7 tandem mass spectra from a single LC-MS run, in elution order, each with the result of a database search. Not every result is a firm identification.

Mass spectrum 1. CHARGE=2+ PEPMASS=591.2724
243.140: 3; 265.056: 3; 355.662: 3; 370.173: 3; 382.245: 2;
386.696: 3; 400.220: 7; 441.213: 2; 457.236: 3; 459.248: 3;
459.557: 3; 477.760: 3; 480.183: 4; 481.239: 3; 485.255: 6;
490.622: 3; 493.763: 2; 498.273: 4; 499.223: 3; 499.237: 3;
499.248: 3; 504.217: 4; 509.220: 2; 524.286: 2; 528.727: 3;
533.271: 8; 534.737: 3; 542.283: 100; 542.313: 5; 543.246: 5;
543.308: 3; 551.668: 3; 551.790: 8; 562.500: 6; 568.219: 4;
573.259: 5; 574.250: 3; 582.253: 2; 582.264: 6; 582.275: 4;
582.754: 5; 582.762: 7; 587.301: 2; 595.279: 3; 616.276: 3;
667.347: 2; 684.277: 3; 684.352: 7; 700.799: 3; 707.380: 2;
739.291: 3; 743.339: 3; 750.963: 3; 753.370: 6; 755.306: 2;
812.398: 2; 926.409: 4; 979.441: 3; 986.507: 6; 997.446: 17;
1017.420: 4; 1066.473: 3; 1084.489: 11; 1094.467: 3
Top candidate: PSANKWS(ph)PSK (good, 85%) or PSANKWSPS(ph)K (speculative, 15%)
The site of the modification is ambiguous.
Calculated mass: 1180.5278 Da | Precursor neutral mass: 1180.530 Da
Assignments (first sequence):
243.140: 3 ?; 265.056: 3 ?; 355.662: 3 ?; 370.173: 3 b4; 382.245: 2 ?;
386.696: 3 ?; 400.220: 7 y4-H3PO4; 441.213: 2 ?; 457.236: 3 ?; 459.248: 3 ?;
459.557: 3 ?; 477.760: 3 ?; 480.183: 4 y4-H2O; 481.239: 3 b5-NH3; 485.255: 6 ?;
490.622: 3 ?; 493.763: 2 y9-H3PO4++; 498.273: 4 b5; 499.223: 3 y8++; 499.237: 3 ?;
499.248: 3 ?; 504.217: 4 ?; 509.220: 2 b9-H2O++; 524.286: 2 ?; 528.727: 3 ?;
533.271: 8 ?; 534.737: 3 ?; 542.283: 100 p-H3PO4++; 542.313: 5 ?; 543.246: 5 ?;
543.308: 3 ?; 551.668: 3 ?; 551.790: 8 ?; 562.500: 6 ?; 568.219: 4 ?;
573.259: 5 ?; 574.250: 3 ?; 582.253: 2 ?; 582.264: 6 p-H2O++; 582.275: 4 ?;
582.754: 5 ?; 582.762: 7 p-NH3++; 587.301: 2 ?; 595.279: 3 ?; 616.276: 3 ?;
667.347: 2 ?; 684.277: 3 y5; 684.352: 7 b6; 700.799: 3 ?; 707.380: 2 ?;
739.291: 3 ?; 743.339: 3 ?; 750.963: 3 ?; 753.370: 6 b7-H3PO4; 755.306: 2 ?;
812.398: 2 ?; 926.409: 4 y7; 979.441: 3 y8-H2O; 986.507: 6 y9-H3PO4; 997.446: 17 y8;
1017.420: 4 b9-H2O; 1066.473: 3 y9-H2O; 1084.489: 11 y9; 1094.467: 3 ?

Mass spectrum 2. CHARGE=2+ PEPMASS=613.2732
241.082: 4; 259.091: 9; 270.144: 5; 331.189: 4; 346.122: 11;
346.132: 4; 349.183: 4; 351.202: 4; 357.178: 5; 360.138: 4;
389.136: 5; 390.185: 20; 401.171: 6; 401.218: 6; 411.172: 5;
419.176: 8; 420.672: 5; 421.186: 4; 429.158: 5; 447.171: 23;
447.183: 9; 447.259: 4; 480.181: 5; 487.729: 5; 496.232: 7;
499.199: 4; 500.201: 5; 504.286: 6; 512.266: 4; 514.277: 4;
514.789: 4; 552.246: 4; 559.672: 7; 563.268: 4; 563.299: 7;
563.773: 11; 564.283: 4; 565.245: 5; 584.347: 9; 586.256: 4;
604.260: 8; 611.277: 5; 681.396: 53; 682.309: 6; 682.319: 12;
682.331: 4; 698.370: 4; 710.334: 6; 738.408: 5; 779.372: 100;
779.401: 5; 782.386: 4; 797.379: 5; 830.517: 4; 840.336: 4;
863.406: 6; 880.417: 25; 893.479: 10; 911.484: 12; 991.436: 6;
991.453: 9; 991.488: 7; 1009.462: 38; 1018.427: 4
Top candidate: SEETPAISPS(ph)K (tentative, 50%) or SEETPAIS(ph)PSK (tentative, 50%)
The site of the modification is ambiguous.
Precursor neutral mass: 1224.532 Da
Assignments (first sequence):
241.082: 4 internal-EE-H2O; 259.091: 9 internal-EE; 270.144: 5 internal-TPA; 331.189: 4 ?; 346.122: 11 b3;
346.132: 4 ?; 349.183: 4 ?; 351.202: 4 ?; 357.178: 5 ?; 360.138: 4 internal-EET;
389.136: 5 ?; 390.185: 20 y7++; 401.171: 6 ?; 401.218: 6 ?; 411.172: 5 y3;
419.176: 8 a4; 420.672: 5 ?; 421.186: 4 ?; 429.158: 5 b4-H2O; 447.171: 23 b4;
447.183: 9 ?; 447.259: 4 ?; 480.181: 5 y4-H2O; 487.729: 5 ?; 496.232: 7 y9-H2O++;
499.199: 4 ?; 500.201: 5 ?; 504.286: 6 ?; 512.266: 4 ?; 514.277: 4 ?;
514.789: 4 ?; 552.246: 4 ?; 559.672: 7 ?; 563.268: 4 ?; 563.299: 7 ?;
563.773: 11 ?; 564.283: 4 p-H3PO4++; 565.245: 5 ?; 584.347: 9 y6-H3PO4; 586.256: 4 ?;
604.260: 8 p-H2O++; 611.277: 5 y5; 681.396: 53 y7-H3PO4; 682.309: 6 ?; 682.319: 12 y6;
682.331: 4 ?; 698.370: 4 ?; 710.334: 6 b7-H2O; 738.408: 5 ?; 779.372: 100 y7;
779.401: 5 ?; 782.386: 4 ?; 797.379: 5 b8-H2O; 830.517: 4 ?; 840.336: 4 ?;
863.406: 6 y8-NH3; 880.417: 25 y8; 893.479: 10 ?; 911.484: 12 y9-H3PO4; 991.436: 6 ?;
991.453: 9 y9-H2O; 991.488: 7 ?; 1009.462: 38 y9; 1018.427: 4 ?

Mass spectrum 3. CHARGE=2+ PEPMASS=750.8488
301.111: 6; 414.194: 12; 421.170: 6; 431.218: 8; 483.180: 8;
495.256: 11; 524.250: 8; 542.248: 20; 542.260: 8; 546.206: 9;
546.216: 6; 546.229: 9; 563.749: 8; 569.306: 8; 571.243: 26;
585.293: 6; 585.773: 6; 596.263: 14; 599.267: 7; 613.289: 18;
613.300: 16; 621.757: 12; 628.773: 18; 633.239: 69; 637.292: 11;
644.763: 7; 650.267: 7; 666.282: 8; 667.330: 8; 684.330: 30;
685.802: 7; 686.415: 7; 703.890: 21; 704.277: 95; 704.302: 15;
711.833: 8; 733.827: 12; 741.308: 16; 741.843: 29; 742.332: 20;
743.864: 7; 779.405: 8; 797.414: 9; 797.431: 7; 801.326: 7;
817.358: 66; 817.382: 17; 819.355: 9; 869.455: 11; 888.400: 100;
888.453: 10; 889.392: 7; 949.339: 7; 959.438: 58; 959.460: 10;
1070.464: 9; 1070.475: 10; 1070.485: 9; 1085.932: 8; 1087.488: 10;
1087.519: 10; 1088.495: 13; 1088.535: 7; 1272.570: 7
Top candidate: LN(deam)GQQAALASQY(ph)R (good, 90%)
Calculated mass: 1499.6770 Da | Precursor neutral mass: 1499.683 Da
Assignments:
301.111: 6 ?; 414.194: 12 b4; 421.170: 6 ?; 431.218: 8 ?; 483.180: 8 ?;
495.256: 11 ?; 524.250: 8 b5-H2O; 542.248: 20 ?; 542.260: 8 b5; 546.206: 9 y3;
546.216: 6 ?; 546.229: 9 ?; 563.749: 8 ?; 569.306: 8 ?; 571.243: 26 ?;
585.293: 6 ?; 585.773: 6 ?; 596.263: 14 b6-NH3; 599.267: 7 y10-H2O++; 613.289: 18 b6;
613.300: 16 ?; 621.757: 12 ?; 628.773: 18 ?; 633.239: 69 y4; 637.292: 11 ?;
644.763: 7 ?; 650.267: 7 ?; 666.282: 8 ?; 667.330: 8 ?; 684.330: 30 b7;
685.802: 7 ?; 686.415: 7 ?; 703.890: 21 ?; 704.277: 95 y5; 704.302: 15 ?;
711.833: 8 ?; 733.827: 12 ?; 741.308: 16 ?; 741.843: 29 p-H2O++; 742.332: 20 p-NH3++;
743.864: 7 ?; 779.405: 8 b8-H2O; 797.414: 9 b8; 797.431: 7 ?; 801.326: 7 ?;
817.358: 66 y6; 817.382: 17 ?; 819.355: 9 ?; 869.455: 11 ?; 888.400: 100 y7;
888.453: 10 ?; 889.392: 7 ?; 949.339: 7 ?; 959.438: 58 y8; 959.460: 10 ?;
1070.464: 9 y9-NH3; 1070.475: 10 ?; 1070.485: 9 ?; 1085.932: 8 ?; 1087.488: 10 y9;
1087.519: 10 ?; 1088.495: 13 y9 isotope; 1088.535: 7 ?; 1272.570: 7 y11

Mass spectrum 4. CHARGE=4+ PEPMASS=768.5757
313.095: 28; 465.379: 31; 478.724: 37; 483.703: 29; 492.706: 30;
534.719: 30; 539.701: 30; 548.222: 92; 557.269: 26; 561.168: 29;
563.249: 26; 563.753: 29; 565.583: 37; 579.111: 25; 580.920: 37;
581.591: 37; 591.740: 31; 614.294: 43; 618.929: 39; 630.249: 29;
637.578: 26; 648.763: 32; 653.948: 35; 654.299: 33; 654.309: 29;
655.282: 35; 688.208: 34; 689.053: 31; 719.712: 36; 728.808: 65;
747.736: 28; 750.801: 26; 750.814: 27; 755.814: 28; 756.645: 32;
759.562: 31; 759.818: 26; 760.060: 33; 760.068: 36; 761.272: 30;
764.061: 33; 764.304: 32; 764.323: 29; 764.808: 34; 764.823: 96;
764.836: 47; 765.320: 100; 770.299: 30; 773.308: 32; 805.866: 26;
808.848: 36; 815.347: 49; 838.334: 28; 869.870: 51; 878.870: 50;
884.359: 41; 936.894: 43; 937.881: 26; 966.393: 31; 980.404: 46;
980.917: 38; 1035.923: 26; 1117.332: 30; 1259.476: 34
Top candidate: PY(ph)SLLDNTESDQTADTDASESHHSTNR (fair, 70%) or PYS(ph)LLDNTESDQTADTDASESHHSTNR (speculative, 10%)
The site of the modification is ambiguous.
Precursor neutral mass: 3070.274 Da
Assignments (first sequence):
313.095: 28 a2; 465.379: 31 ?; 478.724: 37 ?; 483.703: 29 ?; 492.706: 30 ?;
534.719: 30 ?; 539.701: 30 ?; 548.222: 92 ?; 557.269: 26 ?; 561.168: 29 ?;
563.249: 26 y10++; 563.753: 29 y10++ isotope; 565.583: 37 ?; 579.111: 25 ?; 580.920: 37 ?;
581.591: 37 ?; 591.740: 31 ?; 614.294: 43 y5; 618.929: 39 ?; 630.249: 29 ?;
637.578: 26 ?; 648.763: 32 ?; 653.948: 35 ?; 654.299: 33 b5; 654.309: 29 ?;
655.282: 35 ?; 688.208: 34 ?; 689.053: 31 ?; 719.712: 36 ?; 728.808: 65 y13++;
747.736: 28 ?; 750.801: 26 ?; 750.814: 27 ?; 755.814: 28 y14-NH3++; 756.645: 32 ?;
759.562: 31 ?; 759.818: 26 ?; 760.060: 33 ?; 760.068: 36 ?; 761.272: 30 ?;
764.061: 33 p-H2O++++; 764.304: 32 p-NH3++++; 764.323: 29 y14++; 764.808: 34 ?; 764.823: 96 ?;
764.836: 47 ?; 765.320: 100 ?; 770.299: 30 ?; 773.308: 32 ?; 805.866: 26 ?;
808.848: 36 ?; 815.347: 49 ?; 838.334: 28 ?; 869.870: 51 y16-H2O++; 878.870: 50 y16++;
884.359: 41 ?; 936.894: 43 ?; 937.881: 26 ?; 966.393: 31 b26+++; 980.404: 46 ?;
980.917: 38 ?; 1035.923: 26 y19-NH3++; 1117.332: 30 ?; 1259.476: 34 ?

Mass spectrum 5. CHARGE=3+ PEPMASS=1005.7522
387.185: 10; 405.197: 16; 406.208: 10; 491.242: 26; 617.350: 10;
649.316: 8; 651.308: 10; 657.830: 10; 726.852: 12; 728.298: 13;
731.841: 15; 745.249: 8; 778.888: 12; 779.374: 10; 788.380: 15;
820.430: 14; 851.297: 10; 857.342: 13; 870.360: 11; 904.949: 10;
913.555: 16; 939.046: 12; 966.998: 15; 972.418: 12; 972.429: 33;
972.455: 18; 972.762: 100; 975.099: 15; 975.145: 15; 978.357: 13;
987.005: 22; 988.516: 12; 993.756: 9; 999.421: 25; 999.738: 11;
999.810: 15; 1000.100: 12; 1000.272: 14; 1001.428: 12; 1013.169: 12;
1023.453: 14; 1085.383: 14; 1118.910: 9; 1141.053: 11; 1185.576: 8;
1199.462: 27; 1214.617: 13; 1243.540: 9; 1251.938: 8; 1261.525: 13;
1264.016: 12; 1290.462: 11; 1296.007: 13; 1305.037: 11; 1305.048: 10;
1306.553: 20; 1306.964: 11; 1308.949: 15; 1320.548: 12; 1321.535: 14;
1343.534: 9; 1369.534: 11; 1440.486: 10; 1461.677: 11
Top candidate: YLVDGTKPN(deam)AGS(ph)EEISS(ph)EDDELVEEK selected as M+1 (speculative, 15%) or YLVDGTKPNAGS(ph)EEISS(ph)EDDELVEEK selected as M+2 (speculative, 15%) or YLVDGTKPNAGS(ph)EEIS(ph)SEDDELVEEK selected as M+2 (speculative, 15%) or YLVDGTKPNAGSEEIS(ph)S(ph)EDDELVEEK selected as M+2 (speculative, 15%)
Precursor neutral mass: 3014.235 Da (M+1 peak)
Assignments (first sequence):
387.185: 10 y3-H2O; 405.197: 16 y3; 406.208: 10 ?; 491.242: 26 b4; 617.350: 10 y5;
649.316: 8 b6; 651.308: 10 ?; 657.830: 10 ?; 726.852: 12 ?; 728.298: 13 y12-NH3++;
731.841: 15 ?; 745.249: 8 ?; 778.888: 12 ?; 779.374: 10 b15-H3PO4++; 788.380: 15 ?;
820.430: 14 ?; 851.297: 10 ?; 857.342: 13 y14-NH3++; 870.360: 11 ?; 904.949: 10 ?;
913.555: 16 ?; 939.046: 12 ?; 966.998: 15 ?; 972.418: 12 ?; 972.429: 33 ?;
972.455: 18 b9-NH3; 972.762: 100 p-H3PO4+++; 975.099: 15 ?; 975.145: 15 ?; 978.357: 13 ?;
987.005: 22 ?; 988.516: 12 ?; 993.756: 9 ?; 999.421: 25 p-H2O+++; 999.738: 11 p-NH3+++;
999.810: 15 ?; 1000.100: 12 ?; 1000.272: 14 ?; 1001.428: 12 ?; 1013.169: 12 ?;
1023.453: 14 ?; 1085.383: 14 ?; 1118.910: 9 ?; 1141.053: 11 ?; 1185.576: 8 ?;
1199.462: 27 b21++; 1214.617: 13 ?; 1243.540: 9 ?; 1251.938: 8 ?; 1261.525: 13 y11-H3PO4;
1264.016: 12 ?; 1290.462: 11 ?; 1296.007: 13 ?; 1305.037: 11 ?; 1305.048: 10 ?;
1306.553: 20 ?; 1306.964: 11 ?; 1308.949: 15 ?; 1320.548: 12 y24-H3PO4++; 1321.535: 14 ?;
1343.534: 9 ?; 1369.534: 11 y24++; 1440.486: 10 ?; 1461.677: 11 ?

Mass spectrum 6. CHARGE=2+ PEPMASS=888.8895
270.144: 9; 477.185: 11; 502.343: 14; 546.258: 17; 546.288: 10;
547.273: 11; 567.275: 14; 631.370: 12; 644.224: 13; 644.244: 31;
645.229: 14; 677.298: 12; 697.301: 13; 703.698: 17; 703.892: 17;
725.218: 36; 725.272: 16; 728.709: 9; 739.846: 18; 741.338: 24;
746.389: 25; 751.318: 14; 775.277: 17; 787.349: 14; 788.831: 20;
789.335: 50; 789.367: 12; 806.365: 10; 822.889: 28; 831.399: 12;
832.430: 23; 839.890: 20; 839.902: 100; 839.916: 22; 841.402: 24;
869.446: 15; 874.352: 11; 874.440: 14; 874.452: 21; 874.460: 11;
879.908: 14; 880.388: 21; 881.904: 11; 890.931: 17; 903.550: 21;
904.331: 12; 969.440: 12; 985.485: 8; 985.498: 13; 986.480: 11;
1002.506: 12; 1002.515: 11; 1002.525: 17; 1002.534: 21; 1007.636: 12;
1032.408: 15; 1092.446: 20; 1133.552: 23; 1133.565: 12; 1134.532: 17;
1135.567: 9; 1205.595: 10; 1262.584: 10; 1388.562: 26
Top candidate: SLS(ph)FEMQQDELIEK (good, 90%) or S(ph)LSFEMQQDELIEK (speculative, 5%)
The site of the modification is ambiguous.
Calculated mass: 1775.7689 Da | Precursor neutral mass: 1775.764 Da
Assignments (first sequence):
270.144: 9 b3-H3PO4; 477.185: 11 ?; 502.343: 14 ?; 546.258: 17 b5-H3PO4; 546.288: 10 ?;
547.273: 11 ?; 567.275: 14 y9++; 631.370: 12 y5; 644.224: 13 b5; 644.244: 31 ?;
645.229: 14 ?; 677.298: 12 b6-H3PO4; 697.301: 13 ?; 703.698: 17 ?; 703.892: 17 ?;
725.218: 36 ?; 725.272: 16 ?; 728.709: 9 ?; 739.846: 18 y12-H3PO4++; 741.338: 24 ?;
746.389: 25 y6; 751.318: 14 ?; 775.277: 17 b6; 787.349: 14 ?; 788.831: 20 y12++;
789.335: 50 ?; 789.367: 12 ?; 806.365: 10 ?; 822.889: 28 ?; 831.399: 12 ?;
832.430: 23 ?; 839.890: 20 ?; 839.902: 100 p-H3PO4++; 839.916: 22 ?; 841.402: 24 ?;
869.446: 15 ?; 874.352: 11 ?; 874.440: 14 ?; 874.452: 21 y7; 874.460: 11 ?;
879.908: 14 ?; 880.388: 21 p-NH3++; 881.904: 11 ?; 890.931: 17 ?; 903.550: 21 ?;
904.331: 12 ?; 969.440: 12 ?; 985.485: 8 y8-NH3; 985.498: 13 ?; 986.480: 11 ?;
1002.506: 12 y8; 1002.515: 11 ?; 1002.525: 17 ?; 1002.534: 21 ?; 1007.636: 12 ?;
1032.408: 15 ?; 1092.446: 20 ?; 1133.552: 23 y9; 1133.565: 12 ?; 1134.532: 17 ?;
1135.567: 9 ?; 1205.595: 10 ?; 1262.584: 10 y10; 1388.562: 26 b11

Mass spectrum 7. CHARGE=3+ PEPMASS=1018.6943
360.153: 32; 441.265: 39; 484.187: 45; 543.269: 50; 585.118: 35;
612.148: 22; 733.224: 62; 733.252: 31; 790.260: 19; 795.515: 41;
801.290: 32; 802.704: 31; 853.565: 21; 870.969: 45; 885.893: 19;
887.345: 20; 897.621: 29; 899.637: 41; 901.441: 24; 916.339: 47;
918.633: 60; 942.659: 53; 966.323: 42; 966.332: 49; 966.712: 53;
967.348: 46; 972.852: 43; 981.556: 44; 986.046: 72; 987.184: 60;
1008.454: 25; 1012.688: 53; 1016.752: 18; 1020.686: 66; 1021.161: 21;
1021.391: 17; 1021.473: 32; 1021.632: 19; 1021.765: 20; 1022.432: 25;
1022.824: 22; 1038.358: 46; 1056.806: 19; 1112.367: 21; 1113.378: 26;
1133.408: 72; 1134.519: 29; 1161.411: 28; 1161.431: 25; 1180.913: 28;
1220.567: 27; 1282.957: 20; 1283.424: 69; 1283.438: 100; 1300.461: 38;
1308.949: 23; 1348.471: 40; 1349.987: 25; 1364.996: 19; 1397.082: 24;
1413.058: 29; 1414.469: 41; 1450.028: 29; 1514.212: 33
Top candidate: SAAEMY(ph)GSSFDLDYDFQRDY(ph)Y(ph)DR (speculative, 10%) or SAAEMY(ph)GSSFDLDY(ph)DFQRDY(ph)YDR (speculative, 10%) or SAAEMY(ph)GSSFDLDY(ph)DFQRDYY(ph)DR (speculative, 10%)
The site of the modification is ambiguous.
Precursor neutral mass: 3053.061 Da
Assignments (first sequence):
360.153: 32 ?; 441.265: 39 ?; 484.187: 45 ?; 543.269: 50 ?; 585.118: 35 ?;
612.148: 22 ?; 733.224: 62 b6; 733.252: 31 ?; 790.260: 19 b7; 795.515: 41 ?;
801.290: 32 ?; 802.704: 31 ?; 853.565: 21 ?; 870.969: 45 ?; 885.893: 19 ?;
887.345: 20 ?; 897.621: 29 ?; 899.637: 41 ?; 901.441: 24 ?; 916.339: 47 ?;
918.633: 60 ?; 942.659: 53 ?; 966.323: 42 ?; 966.332: 49 ?; 966.712: 53 ?;
967.348: 46 ?; 972.852: 43 ?; 981.556: 44 ?; 986.046: 72 p-H3PO4+++; 987.184: 60 ?;
1008.454: 25 ?; 1012.688: 53 p-H2O+++; 1016.752: 18 ?; 1020.686: 66 ?; 1021.161: 21 ?;
1021.391: 17 ?; 1021.473: 32 ?; 1021.632: 19 ?; 1021.765: 20 ?; 1022.432: 25 ?;
1022.824: 22 ?; 1038.358: 46 ?; 1056.806: 19 ?; 1112.367: 21 ?; 1113.378: 26 ?;
1133.408: 72 ?; 1134.519: 29 ?; 1161.411: 28 ?; 1161.431: 25 y17++; 1180.913: 28 ?;
1220.567: 27 ?; 1282.957: 20 y18++; 1283.424: 69 ?; 1283.438: 100 ?; 1300.461: 38 ?;
1308.949: 23 ?; 1348.471: 40 y19++; 1349.987: 25 ?; 1364.996: 19 ?; 1397.082: 24 ?;
1413.058: 29 ?; 1414.469: 41 ?; 1450.028: 29 ?; 1514.212: 33 ?

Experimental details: Sample from Homo sapiens. The sample: strain: HEK293T; material: cell lysate; extract: TiO2 phosphopeptide enrichment. Proteins were digested with trypsin.